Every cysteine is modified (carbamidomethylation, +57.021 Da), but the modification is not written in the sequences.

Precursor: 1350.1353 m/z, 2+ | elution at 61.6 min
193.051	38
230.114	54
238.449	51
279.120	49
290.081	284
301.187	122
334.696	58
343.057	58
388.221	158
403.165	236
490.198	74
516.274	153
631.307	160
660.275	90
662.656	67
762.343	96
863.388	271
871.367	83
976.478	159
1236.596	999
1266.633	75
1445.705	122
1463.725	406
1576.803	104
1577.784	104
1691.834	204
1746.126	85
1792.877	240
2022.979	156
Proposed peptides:
1. CELSSTTQTDINLPYITMDQSGPK 99%
Modified residues: only the fixed ones
Chemical formula: C113H183N29O43S2
Cleavages seen: 15 of 23
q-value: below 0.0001
Observed mass: 2698.256 Da
Residues whose order the peaks leave open: C1-E2, S5-Q8, N12-L13, P14-Y15, G22-K24
Peak identities: 230.114 is TQ internal, 290.081 is b(2), 301.187 is y(3), 388.221 is y(4), 403.165 is b(3), 490.198 is b(4), 516.274 is y(5), 631.307 is y(6), 762.343 is y(7), 863.388 is y(8), 976.478 is y(9), 1236.596 is y(11), 1445.705 is y(13)-H2O, 1463.725 is y(13), 1576.803 is y(14), 1691.834 is y(15), 1792.877 is y(16)

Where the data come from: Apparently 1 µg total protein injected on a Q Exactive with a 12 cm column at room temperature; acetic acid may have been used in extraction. The sample was digested using trypsin. Peptide fragmentation: HCD.